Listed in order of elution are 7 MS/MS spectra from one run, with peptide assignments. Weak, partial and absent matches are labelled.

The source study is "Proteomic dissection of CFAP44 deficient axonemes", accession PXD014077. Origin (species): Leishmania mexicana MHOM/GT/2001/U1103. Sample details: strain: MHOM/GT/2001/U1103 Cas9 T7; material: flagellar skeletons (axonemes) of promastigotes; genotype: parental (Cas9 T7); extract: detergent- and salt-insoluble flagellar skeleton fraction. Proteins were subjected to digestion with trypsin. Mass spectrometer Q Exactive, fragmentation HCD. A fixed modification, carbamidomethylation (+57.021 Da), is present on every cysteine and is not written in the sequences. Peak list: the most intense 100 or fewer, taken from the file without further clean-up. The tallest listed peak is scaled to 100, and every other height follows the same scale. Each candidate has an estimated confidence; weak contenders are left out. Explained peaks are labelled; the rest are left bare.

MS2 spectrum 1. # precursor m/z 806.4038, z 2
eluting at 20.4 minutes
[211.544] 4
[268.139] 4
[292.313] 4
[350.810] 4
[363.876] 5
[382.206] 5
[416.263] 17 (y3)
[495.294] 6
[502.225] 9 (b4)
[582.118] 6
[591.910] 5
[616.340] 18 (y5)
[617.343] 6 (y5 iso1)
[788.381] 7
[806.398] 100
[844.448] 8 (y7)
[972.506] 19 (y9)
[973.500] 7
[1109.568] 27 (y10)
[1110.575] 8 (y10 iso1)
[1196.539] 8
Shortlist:
1. ETDRHGAVEAELQR at M+1 (90%)
Mods: none
Explained intensity: 40%
Backbone bonds with an ion: 5 of 13
Observed mass: 1610.793 Da (M+1 peak)
Residues whose order the peaks leave open: E1-R4, G6-A7, V8-E9, A10-E11, L12-R14

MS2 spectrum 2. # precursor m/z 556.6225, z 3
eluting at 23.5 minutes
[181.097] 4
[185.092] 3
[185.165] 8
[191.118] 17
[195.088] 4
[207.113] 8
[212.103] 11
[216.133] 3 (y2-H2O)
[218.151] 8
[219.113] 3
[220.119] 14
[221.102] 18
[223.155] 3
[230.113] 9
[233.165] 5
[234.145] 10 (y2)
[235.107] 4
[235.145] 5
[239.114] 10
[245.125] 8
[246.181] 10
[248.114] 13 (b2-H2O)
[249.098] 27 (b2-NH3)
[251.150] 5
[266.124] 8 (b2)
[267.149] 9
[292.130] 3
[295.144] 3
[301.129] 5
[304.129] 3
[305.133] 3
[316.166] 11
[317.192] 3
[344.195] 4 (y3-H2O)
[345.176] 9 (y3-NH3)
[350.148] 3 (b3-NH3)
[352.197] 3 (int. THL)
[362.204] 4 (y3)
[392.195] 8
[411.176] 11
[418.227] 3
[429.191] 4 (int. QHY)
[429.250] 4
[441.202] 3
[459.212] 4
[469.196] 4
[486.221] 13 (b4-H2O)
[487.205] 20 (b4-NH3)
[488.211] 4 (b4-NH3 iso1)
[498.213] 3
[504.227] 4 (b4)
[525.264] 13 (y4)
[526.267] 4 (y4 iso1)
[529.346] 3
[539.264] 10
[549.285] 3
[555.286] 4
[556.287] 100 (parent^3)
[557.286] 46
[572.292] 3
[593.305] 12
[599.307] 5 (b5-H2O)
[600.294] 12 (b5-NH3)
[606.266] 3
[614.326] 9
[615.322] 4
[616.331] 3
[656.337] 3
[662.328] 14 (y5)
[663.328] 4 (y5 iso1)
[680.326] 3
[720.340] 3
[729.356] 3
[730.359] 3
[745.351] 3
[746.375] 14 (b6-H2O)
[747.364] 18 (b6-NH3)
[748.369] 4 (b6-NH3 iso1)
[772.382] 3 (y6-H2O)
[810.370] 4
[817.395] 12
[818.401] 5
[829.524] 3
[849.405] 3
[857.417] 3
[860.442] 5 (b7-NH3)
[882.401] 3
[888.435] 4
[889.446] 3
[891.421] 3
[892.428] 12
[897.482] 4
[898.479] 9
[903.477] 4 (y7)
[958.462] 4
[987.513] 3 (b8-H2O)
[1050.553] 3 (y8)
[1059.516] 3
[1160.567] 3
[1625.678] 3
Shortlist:
1. QHTHLFLQHYQSK at M+1 (99%)
Mods: none
Explained intensity: 43%
Backbone bonds with an ion: 8 of 12
Observed mass: 1666.846 Da (M+1 peak)
Residues whose order the peaks leave open: Q1-H2, T3-H4, L7-Q8, S12-K13

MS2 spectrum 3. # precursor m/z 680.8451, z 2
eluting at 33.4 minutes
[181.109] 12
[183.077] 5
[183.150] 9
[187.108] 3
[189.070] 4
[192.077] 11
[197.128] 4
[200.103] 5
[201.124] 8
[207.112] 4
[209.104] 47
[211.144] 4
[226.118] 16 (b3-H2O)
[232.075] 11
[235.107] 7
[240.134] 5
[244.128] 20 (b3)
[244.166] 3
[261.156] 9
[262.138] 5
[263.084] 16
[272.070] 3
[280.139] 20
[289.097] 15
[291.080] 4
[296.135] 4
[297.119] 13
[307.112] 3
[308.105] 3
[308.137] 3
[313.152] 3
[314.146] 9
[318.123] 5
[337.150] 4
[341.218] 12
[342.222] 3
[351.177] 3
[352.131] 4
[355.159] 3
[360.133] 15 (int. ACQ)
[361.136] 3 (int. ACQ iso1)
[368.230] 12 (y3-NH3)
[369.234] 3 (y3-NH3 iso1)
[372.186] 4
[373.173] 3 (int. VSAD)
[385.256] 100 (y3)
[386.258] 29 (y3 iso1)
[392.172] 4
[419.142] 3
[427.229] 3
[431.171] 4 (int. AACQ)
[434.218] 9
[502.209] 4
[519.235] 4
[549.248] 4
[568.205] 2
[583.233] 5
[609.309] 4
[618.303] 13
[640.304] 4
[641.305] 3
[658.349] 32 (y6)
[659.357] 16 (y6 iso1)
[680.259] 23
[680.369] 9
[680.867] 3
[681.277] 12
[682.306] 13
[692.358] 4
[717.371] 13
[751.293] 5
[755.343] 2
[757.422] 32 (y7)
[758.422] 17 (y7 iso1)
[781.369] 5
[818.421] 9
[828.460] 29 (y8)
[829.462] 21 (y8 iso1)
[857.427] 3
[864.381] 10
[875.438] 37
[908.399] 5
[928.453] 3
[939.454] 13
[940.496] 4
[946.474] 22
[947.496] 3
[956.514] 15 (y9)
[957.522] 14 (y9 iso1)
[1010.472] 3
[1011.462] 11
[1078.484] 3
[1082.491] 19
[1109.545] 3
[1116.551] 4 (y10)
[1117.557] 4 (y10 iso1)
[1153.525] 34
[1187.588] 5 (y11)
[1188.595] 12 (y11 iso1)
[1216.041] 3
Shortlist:
1. TAACQAVSADPLR at M+1 (90%)
Mods: only the fixed ones
Explained intensity: 39%
Backbone bonds with an ion: 7 of 12
Observed mass: 1359.676 Da (M+1 peak)
Residues whose order the peaks leave open: T1-A2, S8-D10, P11-R13

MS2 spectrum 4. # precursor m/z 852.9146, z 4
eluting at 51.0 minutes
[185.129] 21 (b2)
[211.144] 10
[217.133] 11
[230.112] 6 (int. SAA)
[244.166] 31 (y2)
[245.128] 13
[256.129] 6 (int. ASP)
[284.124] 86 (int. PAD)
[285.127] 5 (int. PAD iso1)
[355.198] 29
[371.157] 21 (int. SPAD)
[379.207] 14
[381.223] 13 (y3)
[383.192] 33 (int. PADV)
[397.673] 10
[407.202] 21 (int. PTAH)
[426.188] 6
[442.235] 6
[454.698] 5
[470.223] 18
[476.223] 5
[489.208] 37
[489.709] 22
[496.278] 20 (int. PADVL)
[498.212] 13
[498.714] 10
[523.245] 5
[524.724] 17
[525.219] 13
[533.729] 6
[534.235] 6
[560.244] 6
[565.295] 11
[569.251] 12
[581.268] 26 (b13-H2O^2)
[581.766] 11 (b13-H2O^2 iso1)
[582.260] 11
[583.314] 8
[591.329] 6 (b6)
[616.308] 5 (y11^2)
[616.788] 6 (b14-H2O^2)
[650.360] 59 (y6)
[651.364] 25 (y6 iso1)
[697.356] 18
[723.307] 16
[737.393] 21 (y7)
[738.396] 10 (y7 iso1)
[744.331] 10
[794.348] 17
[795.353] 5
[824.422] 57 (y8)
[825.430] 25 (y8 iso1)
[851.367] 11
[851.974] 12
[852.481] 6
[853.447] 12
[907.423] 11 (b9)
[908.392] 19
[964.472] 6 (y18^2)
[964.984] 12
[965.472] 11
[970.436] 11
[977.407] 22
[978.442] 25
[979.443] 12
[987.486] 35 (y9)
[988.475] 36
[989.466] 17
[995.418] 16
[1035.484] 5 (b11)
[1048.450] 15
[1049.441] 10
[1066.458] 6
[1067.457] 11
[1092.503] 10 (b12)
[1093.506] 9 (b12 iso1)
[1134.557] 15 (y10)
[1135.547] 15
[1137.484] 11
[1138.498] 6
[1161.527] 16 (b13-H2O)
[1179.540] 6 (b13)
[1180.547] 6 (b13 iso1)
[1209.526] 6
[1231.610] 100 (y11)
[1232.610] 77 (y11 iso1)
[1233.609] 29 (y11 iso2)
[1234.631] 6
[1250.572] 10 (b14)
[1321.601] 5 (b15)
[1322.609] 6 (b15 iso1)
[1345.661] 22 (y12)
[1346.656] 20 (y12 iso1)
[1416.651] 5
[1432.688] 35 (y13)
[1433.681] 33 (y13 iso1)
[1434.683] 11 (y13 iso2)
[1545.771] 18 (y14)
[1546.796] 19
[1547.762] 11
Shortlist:
1. LAPTAHSDNAGGSAAASPADVLSNPFYSSPATHPK at M+2 (99%)
Mods: none
Explained intensity: 58%
Backbone bonds with an ion: 20 of 34
Observed mass: 3407.629 Da (M+2 peak)
Residues whose order the peaks leave open: L1-A2, P3-H6, S7-N9, A10-G11, A16-S17, P18-V21, P30-T32, P34-K35

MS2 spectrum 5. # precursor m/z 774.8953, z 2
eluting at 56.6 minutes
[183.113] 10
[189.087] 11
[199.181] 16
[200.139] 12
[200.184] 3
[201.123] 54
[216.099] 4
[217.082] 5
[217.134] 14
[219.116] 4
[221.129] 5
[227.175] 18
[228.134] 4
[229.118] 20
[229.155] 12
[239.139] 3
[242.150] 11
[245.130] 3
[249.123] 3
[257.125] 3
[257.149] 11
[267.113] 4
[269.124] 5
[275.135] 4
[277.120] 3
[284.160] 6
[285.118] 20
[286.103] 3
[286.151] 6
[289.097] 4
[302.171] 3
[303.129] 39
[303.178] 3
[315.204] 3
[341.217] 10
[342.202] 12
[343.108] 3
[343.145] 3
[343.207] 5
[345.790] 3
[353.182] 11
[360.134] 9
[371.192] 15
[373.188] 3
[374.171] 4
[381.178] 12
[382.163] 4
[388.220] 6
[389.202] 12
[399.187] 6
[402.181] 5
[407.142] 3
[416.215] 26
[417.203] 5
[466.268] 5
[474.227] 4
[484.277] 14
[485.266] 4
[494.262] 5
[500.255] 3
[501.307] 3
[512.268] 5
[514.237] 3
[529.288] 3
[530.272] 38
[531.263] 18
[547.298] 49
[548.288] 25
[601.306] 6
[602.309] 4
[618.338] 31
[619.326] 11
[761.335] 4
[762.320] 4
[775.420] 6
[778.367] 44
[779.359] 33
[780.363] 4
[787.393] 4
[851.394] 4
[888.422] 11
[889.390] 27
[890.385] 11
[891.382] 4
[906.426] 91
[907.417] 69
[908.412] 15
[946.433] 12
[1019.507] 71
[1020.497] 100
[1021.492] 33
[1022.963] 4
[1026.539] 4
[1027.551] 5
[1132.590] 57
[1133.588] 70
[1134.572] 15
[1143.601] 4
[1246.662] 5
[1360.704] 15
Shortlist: no reliable match
Observed mass: 1547.776 Da

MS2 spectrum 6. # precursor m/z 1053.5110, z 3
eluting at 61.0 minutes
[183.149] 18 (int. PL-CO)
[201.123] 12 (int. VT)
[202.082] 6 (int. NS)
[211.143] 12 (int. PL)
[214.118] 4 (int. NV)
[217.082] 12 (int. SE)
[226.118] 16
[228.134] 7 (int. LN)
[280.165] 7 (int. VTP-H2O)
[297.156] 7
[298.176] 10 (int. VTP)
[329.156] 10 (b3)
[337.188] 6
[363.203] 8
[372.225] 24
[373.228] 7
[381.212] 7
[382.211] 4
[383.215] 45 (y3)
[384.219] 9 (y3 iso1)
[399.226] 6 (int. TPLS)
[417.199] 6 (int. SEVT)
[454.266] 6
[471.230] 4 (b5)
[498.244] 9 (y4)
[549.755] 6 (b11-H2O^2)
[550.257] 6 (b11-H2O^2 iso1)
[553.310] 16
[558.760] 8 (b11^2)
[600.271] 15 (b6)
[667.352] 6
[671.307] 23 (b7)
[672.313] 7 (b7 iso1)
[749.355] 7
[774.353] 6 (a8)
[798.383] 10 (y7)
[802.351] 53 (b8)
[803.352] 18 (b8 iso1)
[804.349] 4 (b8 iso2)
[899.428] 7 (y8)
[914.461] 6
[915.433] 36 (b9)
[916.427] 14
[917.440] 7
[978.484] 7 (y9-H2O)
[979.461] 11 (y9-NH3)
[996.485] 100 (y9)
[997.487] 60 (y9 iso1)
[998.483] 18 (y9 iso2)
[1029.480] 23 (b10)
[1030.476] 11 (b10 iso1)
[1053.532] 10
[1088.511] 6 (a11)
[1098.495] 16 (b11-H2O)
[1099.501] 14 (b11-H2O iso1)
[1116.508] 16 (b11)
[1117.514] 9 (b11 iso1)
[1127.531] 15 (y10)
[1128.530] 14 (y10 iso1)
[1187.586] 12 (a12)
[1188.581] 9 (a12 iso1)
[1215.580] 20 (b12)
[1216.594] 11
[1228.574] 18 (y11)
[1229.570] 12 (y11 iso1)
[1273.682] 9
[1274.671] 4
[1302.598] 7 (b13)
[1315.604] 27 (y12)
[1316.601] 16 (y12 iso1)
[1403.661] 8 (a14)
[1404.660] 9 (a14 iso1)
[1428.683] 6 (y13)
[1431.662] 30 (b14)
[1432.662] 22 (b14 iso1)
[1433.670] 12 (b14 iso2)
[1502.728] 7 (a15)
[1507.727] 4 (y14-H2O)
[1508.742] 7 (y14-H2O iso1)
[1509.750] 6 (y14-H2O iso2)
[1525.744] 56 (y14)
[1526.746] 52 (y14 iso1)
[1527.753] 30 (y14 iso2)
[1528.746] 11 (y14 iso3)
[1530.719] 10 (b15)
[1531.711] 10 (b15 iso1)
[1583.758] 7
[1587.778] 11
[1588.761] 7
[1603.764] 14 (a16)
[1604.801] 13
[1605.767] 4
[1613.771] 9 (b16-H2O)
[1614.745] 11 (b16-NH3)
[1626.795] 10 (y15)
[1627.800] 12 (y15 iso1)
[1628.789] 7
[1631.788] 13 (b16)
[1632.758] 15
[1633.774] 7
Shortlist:
1. RGDAAEAMLNSVSEVTPLSTMPTSNVDAHR at M+2 (99%)
Mods: none
Explained intensity: 83%
Backbone bonds with an ion: 22 of 29
Observed mass: 3157.511 Da (M+2 peak)
Residues whose order the peaks leave open: R1-D3, S24-V26, A28-R30

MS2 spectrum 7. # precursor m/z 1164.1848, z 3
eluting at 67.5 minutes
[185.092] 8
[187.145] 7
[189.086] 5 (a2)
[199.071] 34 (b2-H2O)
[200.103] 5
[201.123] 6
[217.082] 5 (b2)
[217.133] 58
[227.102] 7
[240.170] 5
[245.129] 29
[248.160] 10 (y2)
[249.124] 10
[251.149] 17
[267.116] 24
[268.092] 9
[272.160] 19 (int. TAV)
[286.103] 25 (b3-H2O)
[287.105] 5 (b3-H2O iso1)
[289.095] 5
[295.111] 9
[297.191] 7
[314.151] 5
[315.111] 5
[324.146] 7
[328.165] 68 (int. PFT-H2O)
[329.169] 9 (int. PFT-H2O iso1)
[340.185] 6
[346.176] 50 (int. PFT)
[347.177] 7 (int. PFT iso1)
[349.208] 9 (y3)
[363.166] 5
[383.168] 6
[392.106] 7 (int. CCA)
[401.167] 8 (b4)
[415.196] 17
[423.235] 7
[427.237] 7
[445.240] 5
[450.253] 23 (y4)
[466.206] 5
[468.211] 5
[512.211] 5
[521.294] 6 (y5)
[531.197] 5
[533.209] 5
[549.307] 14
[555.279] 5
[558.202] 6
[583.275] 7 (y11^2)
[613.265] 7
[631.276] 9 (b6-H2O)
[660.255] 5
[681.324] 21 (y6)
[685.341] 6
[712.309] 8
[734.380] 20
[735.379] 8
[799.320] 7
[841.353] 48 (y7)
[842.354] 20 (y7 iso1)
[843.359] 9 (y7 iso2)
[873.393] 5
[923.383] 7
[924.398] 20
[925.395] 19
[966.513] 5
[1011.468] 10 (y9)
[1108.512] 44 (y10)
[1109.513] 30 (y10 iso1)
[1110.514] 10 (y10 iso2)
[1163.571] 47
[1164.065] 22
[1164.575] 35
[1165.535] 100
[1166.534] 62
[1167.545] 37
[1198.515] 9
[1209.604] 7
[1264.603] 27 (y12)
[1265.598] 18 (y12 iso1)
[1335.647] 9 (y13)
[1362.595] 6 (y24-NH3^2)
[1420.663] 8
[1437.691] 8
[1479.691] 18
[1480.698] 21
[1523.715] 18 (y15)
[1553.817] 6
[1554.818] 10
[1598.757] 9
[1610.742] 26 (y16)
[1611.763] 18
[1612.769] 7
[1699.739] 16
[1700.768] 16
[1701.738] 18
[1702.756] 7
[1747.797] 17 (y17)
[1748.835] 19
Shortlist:
1. DTSPFTVQCTWTMWHSSTAVGPGICCATTTK at M+2 (90%)
2. DTSPFTVQ(deam)CTWTMWHSSTAVGPGICCATTTK at M+1 (5%)
Mods: only the fixed ones
Explained intensity: 39%
Backbone bonds with an ion: 16 of 30
Observed mass: 3489.533 Da (M+2 peak)
Residues whose order the peaks leave open: D1-T2, S3-P4, F5-W14, S17-T18, G23-I24, T30-K31